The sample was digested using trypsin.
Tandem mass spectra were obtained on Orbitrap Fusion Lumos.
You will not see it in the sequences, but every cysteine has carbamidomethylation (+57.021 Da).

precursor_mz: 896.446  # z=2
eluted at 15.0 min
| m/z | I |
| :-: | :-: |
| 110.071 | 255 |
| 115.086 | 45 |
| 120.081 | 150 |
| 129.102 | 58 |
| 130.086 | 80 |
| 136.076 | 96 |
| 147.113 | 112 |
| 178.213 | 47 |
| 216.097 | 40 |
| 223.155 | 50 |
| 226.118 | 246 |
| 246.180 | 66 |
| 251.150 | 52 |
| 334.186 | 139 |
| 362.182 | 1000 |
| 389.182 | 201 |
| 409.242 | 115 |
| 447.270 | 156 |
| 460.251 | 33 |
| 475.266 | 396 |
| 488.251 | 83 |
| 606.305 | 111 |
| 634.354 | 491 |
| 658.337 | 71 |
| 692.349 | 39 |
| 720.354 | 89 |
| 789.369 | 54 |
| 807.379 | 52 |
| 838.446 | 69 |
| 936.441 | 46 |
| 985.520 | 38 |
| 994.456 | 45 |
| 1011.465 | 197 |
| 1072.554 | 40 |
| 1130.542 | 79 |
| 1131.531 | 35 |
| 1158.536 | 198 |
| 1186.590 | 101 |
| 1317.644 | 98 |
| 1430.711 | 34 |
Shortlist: {"[-17.0265]-QIHLMNSFGFPQYVK": "99%"}
Cleavages seen: 11 of 14; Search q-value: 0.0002; Precursor neutral mass: 1790.877 Da
Fragment ions: y1 +K (147.113) | y2 +V (246.180) | y3 +Y (409.242) | y5 +PQ (634.354) | y7 +GF (838.446) | y8 +F (985.520) | y9 +S (1072.554) | y10 +N (1186.590) | y12 +LM (1430.711) | b3 +[-17.0265]-QIH (362.182) | b4 +L (475.266) | b5 +M (606.305) | b6 +N (720.354) | b7 +S (807.379) | b9 +FG (1011.465) | b10 +F (1158.536) | y1-H2O (129.102) | y1-NH3 (130.086) | b7-H2O (789.369) | b8-H2O (936.441) | a3 (334.186) | a4 (447.270) | a6 (692.349) | a10 (1130.542) | int IH-CO (223.155) | int PQ (226.118) | int IH (251.150) | int PQY (389.182) | int PQYV (488.251) | immonium H (110.071) | immonium F (120.081) | immonium Y (136.076)